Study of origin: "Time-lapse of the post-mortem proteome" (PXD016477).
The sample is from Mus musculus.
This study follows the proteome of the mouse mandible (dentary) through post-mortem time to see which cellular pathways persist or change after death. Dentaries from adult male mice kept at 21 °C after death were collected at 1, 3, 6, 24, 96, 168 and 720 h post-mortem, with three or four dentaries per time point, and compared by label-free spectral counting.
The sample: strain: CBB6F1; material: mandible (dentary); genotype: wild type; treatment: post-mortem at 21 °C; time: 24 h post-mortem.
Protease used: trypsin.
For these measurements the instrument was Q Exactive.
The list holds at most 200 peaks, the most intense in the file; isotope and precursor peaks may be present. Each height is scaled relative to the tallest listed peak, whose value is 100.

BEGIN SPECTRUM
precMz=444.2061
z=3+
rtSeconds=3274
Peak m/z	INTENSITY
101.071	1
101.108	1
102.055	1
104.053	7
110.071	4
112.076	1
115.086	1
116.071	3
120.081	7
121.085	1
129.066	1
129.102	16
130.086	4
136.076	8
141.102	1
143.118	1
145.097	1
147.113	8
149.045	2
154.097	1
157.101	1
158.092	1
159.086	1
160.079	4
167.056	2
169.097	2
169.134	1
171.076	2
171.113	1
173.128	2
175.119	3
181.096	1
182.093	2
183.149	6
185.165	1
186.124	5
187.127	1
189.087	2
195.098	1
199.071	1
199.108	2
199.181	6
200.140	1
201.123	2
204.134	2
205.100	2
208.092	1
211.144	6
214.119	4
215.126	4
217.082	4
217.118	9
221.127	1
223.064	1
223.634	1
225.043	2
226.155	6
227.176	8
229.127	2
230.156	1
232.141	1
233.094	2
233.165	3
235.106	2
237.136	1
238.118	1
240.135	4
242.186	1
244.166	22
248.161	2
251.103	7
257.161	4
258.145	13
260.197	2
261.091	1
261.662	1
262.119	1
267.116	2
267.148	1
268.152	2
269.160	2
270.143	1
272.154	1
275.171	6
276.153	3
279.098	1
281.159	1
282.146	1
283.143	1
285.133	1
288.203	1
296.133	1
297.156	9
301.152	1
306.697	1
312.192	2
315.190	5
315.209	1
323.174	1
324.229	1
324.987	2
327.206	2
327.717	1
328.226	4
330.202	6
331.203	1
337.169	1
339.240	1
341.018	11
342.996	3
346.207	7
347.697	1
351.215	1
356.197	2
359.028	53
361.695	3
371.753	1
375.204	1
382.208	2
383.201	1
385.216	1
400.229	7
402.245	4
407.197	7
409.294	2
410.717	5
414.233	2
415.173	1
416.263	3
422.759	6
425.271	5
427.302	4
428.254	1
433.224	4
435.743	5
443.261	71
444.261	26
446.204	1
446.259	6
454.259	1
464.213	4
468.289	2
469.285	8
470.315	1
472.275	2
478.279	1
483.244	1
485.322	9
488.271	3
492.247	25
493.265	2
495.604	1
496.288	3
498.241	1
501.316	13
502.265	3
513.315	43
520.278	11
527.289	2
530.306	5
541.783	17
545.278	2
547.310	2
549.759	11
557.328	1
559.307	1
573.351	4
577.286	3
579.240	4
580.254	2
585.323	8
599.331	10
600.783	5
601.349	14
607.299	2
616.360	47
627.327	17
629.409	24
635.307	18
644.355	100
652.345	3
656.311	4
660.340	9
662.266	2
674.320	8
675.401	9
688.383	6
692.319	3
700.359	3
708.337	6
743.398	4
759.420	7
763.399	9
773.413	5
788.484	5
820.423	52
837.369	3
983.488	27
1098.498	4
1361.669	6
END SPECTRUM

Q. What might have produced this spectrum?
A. MTDYGKDLMEK [99%]

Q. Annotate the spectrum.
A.
y1	147.113
y2	276.153
y3	407.197
y4	520.278
y5	635.307
y6	763.399
y6^2	382.208
y7	820.423
y7^2	410.717
y8	983.488
y8^2	492.247
y9	1098.498
y9^2	549.759
b2	233.094
y1-H2O	129.102
y1-NH3	130.086
y2-H2O	258.145
y3-H2O^2	195.098
y4-H2O	502.265
y8-H2O^2	483.244
a2	205.100
internal GKD	301.152
internal GKDL	414.233
internal DYGK	464.213
Imm-K	101.108
Imm-E	102.055
Imm-M	104.053
Imm-Y	136.076

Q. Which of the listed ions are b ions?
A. b2.

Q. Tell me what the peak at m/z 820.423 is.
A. At m/z 820.423: y7, corresponding to the last 7 residues (GKDLMEK), charge 1+.